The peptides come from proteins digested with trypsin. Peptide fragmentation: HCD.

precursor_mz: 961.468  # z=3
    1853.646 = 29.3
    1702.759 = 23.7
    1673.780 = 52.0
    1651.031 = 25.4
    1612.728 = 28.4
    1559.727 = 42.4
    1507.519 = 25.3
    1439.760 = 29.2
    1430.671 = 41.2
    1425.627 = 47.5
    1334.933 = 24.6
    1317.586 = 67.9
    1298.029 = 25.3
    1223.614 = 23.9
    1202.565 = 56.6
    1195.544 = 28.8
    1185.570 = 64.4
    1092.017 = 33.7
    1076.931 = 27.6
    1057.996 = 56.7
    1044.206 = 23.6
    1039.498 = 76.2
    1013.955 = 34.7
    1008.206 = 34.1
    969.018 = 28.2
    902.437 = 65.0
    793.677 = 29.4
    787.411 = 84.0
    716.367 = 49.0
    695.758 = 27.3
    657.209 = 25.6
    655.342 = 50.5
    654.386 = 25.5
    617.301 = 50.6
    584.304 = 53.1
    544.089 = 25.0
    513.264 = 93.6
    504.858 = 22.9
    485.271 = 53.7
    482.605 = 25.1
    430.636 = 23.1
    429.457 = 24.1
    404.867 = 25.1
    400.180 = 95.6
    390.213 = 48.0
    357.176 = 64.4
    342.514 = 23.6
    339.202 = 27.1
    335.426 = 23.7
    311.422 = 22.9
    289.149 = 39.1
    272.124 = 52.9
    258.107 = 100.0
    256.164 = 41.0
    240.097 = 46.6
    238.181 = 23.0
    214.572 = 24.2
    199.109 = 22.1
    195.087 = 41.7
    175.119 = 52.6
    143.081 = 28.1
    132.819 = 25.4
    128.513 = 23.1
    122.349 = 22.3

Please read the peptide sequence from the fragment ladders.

With m/z 961.468 and charge 3+, the precursor has a neutral mass of 2881.382 Da.

From the C-terminus, the y series, with water plus one proton (19.018) as its origin:
y1 175.119: +156.101 = R
y? 617.301: +442.182 = a gap, left open
y? 716.367: +99.066 = V
y? 787.411: +71.044 = A
y? 902.437: +115.026 = D
y? 1039.498: +137.061 = H
y? 1202.565: +163.067 = Y
y? 1317.586: +115.021 = D
y? 1430.671: +113.085 = L/I
y? 1559.727: +129.056 = E
y? 1673.780: +114.053 = N
MH+ exceeds the last y ion by 1208.61, corresponding to a gap, left open

In the b series, reading runs from the N-terminus and begins at a proton (1.007):
b? 143.081: +142.074 = maybe A + A
b? 272.124: +129.043 = E
b? 400.180: +128.056 = Q
b? 513.264: +113.084 = L/I
b? 584.304: +71.040 = A
b? 655.342: +71.038 = A

Joining the ladders at b 655.342 and y 1673.780: 554.27 = a gap, left open

Putting the steps together: [142.074 Da]EQLAA[554.27 Da]NELDYHDAV[442.182 Da]R. This is not a full sequence. Any L could be I.

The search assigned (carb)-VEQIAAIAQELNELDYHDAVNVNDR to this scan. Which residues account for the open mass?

Gap 142.074 -> (carb)-V (142.074)
Gap 554.27 -> IAQEL (554.306)
Gap 442.182 -> NVND (442.181)
The peptide's calculated mass is 2881.384 Da.

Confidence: confident
Peak labels:
143.081 → b1
175.119 → y1
240.097 → int. EQ-H2O
256.164 → int. IAA
258.107 → int. EQ
272.124 → b2
357.176 → int. ELN
400.180 → b3
485.271 → a4
513.264 → b4
584.304 → b5
617.301 → y5
655.342 → b6
716.367 → y6
787.411 → y7
902.437 → y8
1013.955 → y17-NH3^2+
1039.498 → y9
1057.996 → y18^2+
1185.570 → y21^2+
1202.565 → y10
1317.586 → y11
1430.671 → y12
1559.727 → y13
1673.780 → y14